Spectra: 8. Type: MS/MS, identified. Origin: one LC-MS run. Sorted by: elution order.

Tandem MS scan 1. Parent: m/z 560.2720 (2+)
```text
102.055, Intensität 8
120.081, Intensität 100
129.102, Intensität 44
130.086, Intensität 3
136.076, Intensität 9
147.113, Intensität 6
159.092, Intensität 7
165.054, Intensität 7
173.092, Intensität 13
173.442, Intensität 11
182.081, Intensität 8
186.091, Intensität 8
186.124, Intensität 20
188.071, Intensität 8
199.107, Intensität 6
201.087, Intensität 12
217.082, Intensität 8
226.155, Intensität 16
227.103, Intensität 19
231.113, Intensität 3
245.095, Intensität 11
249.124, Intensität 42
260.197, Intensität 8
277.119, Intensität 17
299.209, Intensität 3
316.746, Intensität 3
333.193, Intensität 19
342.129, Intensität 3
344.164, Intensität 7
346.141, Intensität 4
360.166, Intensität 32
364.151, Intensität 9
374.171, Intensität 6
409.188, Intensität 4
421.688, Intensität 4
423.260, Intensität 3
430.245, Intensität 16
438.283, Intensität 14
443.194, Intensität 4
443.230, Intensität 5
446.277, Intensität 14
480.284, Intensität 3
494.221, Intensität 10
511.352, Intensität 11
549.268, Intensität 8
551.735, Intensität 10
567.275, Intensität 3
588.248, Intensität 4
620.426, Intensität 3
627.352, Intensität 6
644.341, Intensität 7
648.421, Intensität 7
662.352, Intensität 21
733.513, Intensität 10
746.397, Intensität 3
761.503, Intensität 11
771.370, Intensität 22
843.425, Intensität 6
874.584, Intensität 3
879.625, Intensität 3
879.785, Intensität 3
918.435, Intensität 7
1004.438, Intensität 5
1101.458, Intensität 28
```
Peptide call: FESEFGKIY
Posterior probability: 99%
Other possibilities: none
Modified residues: none
Formula: C54H74N10O16
Share of listed intensity explained: 34%
Peak labels: {"182.08": "y1", "423.26": "y3", "480.28": "y4", "627.35": "y5", "843.43": "y7", "277.12": "b2", "364.15": "b3", "346.14": "b3-H2O", "249.12": "a2", "299.21": "internal GKI", "333.19": "internal FGK", "446.28": "internal FGKI", "102.06": "imm(E)", "120.08": "imm(F)", "136.08": "imm(Y)"}

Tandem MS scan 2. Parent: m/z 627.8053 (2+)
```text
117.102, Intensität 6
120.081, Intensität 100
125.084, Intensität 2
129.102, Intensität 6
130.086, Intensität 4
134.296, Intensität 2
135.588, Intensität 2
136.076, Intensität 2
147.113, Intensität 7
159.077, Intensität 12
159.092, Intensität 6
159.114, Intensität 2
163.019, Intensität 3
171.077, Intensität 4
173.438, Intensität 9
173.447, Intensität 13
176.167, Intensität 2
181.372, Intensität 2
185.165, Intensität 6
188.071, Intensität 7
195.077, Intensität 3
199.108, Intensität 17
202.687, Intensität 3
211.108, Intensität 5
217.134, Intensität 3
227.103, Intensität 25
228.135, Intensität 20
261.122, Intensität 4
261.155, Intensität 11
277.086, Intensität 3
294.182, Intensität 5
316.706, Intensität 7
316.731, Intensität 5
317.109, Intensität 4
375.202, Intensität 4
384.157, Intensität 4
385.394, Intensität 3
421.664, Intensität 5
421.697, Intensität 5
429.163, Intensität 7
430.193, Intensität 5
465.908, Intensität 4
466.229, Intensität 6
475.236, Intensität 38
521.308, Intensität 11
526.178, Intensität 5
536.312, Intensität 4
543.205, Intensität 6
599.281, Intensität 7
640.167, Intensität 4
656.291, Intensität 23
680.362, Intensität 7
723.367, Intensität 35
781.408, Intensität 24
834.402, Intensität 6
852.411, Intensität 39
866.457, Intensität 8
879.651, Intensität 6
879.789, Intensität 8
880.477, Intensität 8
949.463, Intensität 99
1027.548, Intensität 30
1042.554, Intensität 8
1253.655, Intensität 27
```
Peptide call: SAFPESDNLFK
Posterior probability: 99%
Other possibilities: none
Modified residues: none
Formula: C57H83N13O19
Share of listed intensity explained: 60%
Peak labels: {"147.11": "y1", "294.18": "y2", "521.31": "y4", "723.37": "y6", "852.41": "y7", "949.46": "y8", "475.24": "y8^2+", "159.08": "b2", "129.10": "y1-H2O", "130.09": "y1-NH3", "834.40": "y7-H2O", "466.23": "y8-H2O^2+", "199.11": "internal PE-CO", "227.10": "internal PE", "317.11": "internal SDN", "429.16": "internal PESD", "430.19": "internal SDNL", "543.21": "internal PESDN", "656.29": "internal PESDNL", "120.08": "imm(F)"}
Probably co-isolated: VQFVTGSFIEK/2 at m/z 627.84, with b2 228.14, b3 375.20, y4 536.31, y6 680.36, y7 781.41, y8 880.48, y9 1027.55

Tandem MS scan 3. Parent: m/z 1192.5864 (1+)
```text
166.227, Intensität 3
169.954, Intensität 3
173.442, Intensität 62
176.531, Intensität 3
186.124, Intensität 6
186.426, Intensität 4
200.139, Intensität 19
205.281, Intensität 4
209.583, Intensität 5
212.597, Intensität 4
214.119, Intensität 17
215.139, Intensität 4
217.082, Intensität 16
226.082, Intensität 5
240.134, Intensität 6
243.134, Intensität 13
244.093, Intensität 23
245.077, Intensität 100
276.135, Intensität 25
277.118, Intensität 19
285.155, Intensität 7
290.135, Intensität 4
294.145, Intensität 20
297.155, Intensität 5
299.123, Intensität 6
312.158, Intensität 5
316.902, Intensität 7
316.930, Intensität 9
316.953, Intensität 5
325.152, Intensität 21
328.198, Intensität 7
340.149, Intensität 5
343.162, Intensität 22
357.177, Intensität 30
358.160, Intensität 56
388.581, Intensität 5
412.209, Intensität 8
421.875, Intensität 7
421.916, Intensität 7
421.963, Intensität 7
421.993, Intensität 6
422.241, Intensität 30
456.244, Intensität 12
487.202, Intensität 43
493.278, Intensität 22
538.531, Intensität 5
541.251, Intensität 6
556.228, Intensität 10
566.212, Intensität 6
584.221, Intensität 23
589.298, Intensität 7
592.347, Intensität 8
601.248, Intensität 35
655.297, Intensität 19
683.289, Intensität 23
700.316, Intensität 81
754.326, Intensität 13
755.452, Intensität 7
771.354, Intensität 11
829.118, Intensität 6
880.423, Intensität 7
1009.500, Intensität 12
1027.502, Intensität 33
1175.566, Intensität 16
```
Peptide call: DEIENVAKQF
Posterior probability: 99%
Other possibilities: none
Modified residues: none
Formula: C52H81N13O19
Share of listed intensity explained: 73%
Peak labels: {"294.15": "y2", "422.24": "y3", "493.28": "y4", "592.35": "y5", "245.08": "b2", "358.16": "b3", "487.20": "b4", "601.25": "b5", "700.32": "b6", "771.35": "b7", "1027.50": "b9", "276.14": "y2-H2O", "584.22": "b5-NH3", "683.29": "b6-NH3", "754.33": "b7-NH3", "1009.50": "b9-H2O", "217.08": "a2", "1175.57": "parent-NH3", "186.12": "internal NV-CO", "200.14": "internal AK", "214.12": "internal NV", "215.14": "internal EI-CO", "226.08": "internal EN-H2O", "243.13": "internal EI", "244.09": "internal EN", "285.16": "internal NVA", "325.15": "internal ENV-H2O", "328.20": "internal AKQ", "343.16": "internal ENV", "357.18": "internal IEN", "456.24": "internal IENV"}

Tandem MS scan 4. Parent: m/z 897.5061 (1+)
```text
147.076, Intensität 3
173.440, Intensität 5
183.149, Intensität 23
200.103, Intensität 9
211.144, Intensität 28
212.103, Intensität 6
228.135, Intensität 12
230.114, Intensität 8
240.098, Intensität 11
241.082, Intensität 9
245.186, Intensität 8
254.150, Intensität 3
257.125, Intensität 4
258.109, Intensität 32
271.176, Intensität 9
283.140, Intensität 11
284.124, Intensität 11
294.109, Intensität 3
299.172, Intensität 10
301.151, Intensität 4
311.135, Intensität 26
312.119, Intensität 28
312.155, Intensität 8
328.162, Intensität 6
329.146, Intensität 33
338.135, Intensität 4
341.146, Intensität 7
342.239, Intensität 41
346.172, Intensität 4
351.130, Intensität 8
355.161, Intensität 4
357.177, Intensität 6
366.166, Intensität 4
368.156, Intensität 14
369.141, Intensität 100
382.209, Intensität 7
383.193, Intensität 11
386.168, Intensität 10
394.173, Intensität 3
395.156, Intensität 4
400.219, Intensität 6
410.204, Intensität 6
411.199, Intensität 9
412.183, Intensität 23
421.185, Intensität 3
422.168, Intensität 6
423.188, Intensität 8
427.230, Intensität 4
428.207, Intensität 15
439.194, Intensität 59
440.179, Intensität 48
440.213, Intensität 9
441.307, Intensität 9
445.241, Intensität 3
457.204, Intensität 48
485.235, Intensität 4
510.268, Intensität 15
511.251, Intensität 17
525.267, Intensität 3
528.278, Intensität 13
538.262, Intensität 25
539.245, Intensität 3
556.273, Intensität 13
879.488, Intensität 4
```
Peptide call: QEAGAVPLL
Posterior probability: 99%
Other possibilities: none
Modified residues: none
Formula: C40H68N10O13
Share of listed intensity explained: 62%
Peak labels: {"245.19": "y2", "342.24": "y3", "441.31": "y4", "258.11": "b2", "329.15": "b3", "386.17": "b4", "457.20": "b5", "556.27": "b6", "368.16": "b4-H2O", "369.14": "b4-NH3", "439.19": "b5-H2O", "440.18": "b5-NH3", "538.26": "b6-H2O", "539.25": "b6-NH3", "230.11": "a2", "301.15": "a3", "528.28": "a6", "879.49": "parent-H2O", "183.15": "internal PL-CO", "200.10": "internal AGA", "211.14": "internal PL", "228.14": "internal GAV", "299.17": "internal AGAV"}

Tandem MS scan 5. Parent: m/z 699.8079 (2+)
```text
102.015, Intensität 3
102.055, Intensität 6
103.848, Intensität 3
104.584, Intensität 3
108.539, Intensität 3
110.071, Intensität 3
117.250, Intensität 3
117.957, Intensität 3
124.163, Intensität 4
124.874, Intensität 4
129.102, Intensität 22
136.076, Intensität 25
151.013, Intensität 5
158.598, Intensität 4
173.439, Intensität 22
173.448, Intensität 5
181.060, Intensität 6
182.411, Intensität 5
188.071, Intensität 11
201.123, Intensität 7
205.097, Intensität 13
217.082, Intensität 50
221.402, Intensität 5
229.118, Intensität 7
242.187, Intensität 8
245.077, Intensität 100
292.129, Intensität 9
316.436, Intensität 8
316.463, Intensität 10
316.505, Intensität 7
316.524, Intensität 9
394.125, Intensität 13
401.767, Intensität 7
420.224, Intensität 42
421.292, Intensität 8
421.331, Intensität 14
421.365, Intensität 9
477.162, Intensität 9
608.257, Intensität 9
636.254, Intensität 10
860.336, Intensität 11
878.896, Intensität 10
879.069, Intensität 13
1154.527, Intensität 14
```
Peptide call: DEVEDDYIKSW
Posterior probability: 90%
Other possibilities: none
Modified residues: none
Formula: C62H87N13O24
Share of listed intensity explained: 54%
Peak labels: {"205.10": "y1", "292.13": "y2", "420.22": "y3", "1154.53": "y9", "245.08": "b2", "217.08": "a2", "201.12": "internal EV-CO", "229.12": "internal EV", "242.19": "internal IK", "394.13": "internal DDY", "102.06": "imm(E)", "136.08": "imm(Y)"}

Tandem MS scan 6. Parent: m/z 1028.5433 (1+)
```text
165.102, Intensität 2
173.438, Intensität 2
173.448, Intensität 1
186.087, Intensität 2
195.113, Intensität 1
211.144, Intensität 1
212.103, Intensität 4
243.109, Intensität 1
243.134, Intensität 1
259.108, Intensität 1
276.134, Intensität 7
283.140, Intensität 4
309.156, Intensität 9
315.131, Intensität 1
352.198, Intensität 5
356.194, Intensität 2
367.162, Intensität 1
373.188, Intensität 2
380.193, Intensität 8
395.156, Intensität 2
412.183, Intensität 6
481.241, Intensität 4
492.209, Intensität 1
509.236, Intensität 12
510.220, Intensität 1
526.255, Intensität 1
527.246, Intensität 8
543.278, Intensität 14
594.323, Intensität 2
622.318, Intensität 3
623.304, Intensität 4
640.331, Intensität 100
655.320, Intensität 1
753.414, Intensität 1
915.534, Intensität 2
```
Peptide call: FQIPPNAEL
Posterior probability: 90%
Other possibilities: PESAAALIAW (prob. 5%)
Modified residues: none
Formula: C48H73N11O14
Share of listed intensity explained: 83%
Peak labels (best match): {"543.28": "y5", "640.33": "y6", "753.41": "y7", "276.13": "b2", "243.13": "y2-H2O", "526.26": "y5-NH3", "622.32": "y6-H2O", "623.30": "y6-NH3", "186.09": "internal NA", "195.11": "internal PP", "211.14": "internal IP", "212.10": "internal PN", "283.14": "internal PNA", "309.16": "internal PPN", "315.13": "internal NAE", "380.19": "internal PPNA", "412.18": "internal PNAE", "509.24": "internal PPNAE"}

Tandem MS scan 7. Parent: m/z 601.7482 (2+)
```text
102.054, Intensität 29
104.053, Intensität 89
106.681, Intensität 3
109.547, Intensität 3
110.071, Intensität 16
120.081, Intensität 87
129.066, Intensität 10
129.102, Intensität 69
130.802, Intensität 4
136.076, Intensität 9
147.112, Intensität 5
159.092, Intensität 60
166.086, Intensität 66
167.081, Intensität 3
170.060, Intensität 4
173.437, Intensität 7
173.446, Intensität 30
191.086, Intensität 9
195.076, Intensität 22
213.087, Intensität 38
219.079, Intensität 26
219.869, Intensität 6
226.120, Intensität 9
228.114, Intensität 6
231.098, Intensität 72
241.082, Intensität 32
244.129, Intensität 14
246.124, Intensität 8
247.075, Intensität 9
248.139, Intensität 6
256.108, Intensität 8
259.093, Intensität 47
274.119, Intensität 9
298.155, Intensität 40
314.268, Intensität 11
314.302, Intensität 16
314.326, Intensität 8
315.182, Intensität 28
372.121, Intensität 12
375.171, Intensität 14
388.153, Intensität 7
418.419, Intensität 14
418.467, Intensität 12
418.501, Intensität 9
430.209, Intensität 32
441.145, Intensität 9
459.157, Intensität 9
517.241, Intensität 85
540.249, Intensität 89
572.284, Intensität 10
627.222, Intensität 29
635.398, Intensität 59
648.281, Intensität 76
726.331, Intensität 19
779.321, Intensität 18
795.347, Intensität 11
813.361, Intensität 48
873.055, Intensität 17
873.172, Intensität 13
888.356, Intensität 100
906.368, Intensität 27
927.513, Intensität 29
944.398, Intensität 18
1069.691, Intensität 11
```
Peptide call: EEMSWKDMF
Posterior probability: 99%
Other possibilities: none
Modified residues: none
Formula: C53H75N11O17S2
Share of listed intensity explained: 62%
Peak labels: {"166.09": "y1", "540.25": "y4", "726.33": "y5", "813.36": "y6", "944.40": "y7", "259.09": "b2", "906.37": "b7", "795.35": "y6-H2O", "241.08": "b2-H2O", "372.12": "b3-H2O", "459.16": "b4-H2O", "888.36": "b7-H2O", "102.05": "a1", "231.10": "a2", "191.09": "internal MS-CO", "219.08": "internal MS", "244.13": "internal KD", "246.12": "internal SW-CO", "247.08": "internal DM", "256.11": "internal SW-H2O", "274.12": "internal SW", "315.18": "internal WK", "375.17": "internal KDM", "430.21": "internal WKD", "517.24": "internal SWKD", "104.05": "imm(M)", "120.08": "imm(F)", "159.09": "imm(W)"}

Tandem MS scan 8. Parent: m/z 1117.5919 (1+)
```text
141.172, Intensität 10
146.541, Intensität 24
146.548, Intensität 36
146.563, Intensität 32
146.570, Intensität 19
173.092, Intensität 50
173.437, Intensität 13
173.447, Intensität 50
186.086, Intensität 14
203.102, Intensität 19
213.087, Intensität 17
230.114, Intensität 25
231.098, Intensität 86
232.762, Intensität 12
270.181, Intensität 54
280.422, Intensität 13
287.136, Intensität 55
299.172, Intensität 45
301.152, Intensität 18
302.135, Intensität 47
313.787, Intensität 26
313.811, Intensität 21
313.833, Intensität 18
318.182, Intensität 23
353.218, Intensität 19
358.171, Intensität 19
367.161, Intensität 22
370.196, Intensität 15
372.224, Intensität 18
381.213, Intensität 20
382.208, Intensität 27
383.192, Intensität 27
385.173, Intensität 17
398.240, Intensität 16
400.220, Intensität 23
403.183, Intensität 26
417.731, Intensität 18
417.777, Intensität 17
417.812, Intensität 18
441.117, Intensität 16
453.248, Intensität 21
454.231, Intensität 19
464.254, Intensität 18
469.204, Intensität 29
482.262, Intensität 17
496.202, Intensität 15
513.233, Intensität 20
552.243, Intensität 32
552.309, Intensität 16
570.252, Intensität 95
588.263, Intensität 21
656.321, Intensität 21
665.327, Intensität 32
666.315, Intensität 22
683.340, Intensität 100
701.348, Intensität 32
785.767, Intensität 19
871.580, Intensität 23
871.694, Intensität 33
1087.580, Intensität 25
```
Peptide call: TEATQGLVLW
Posterior probability: 99%
Other possibilities: none
Modified residues: none
Formula: C51H80N12O16
Share of listed intensity explained: 42%
Peak labels: {"318.18": "y2", "231.10": "b2", "302.14": "b3", "403.18": "b4", "588.26": "b6", "701.35": "b7", "513.23": "b5-H2O", "570.25": "b6-H2O", "683.34": "b7-H2O", "203.10": "a2", "270.18": "internal GLV", "287.14": "internal TQG", "299.17": "internal QGL", "301.15": "internal ATQ", "358.17": "internal ATQG", "398.24": "internal QGLV", "400.22": "internal TQGL"}

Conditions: Origin (species): Homo sapiens. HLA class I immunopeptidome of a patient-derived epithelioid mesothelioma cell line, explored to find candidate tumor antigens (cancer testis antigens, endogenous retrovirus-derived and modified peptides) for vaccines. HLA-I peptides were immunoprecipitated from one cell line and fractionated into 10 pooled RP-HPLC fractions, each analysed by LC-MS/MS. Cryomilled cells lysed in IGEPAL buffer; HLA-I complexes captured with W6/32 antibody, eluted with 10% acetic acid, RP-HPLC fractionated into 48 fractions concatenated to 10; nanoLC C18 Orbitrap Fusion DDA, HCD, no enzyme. No protease digestion was performed before the peptides were measured. Run on Orbitrap Fusion.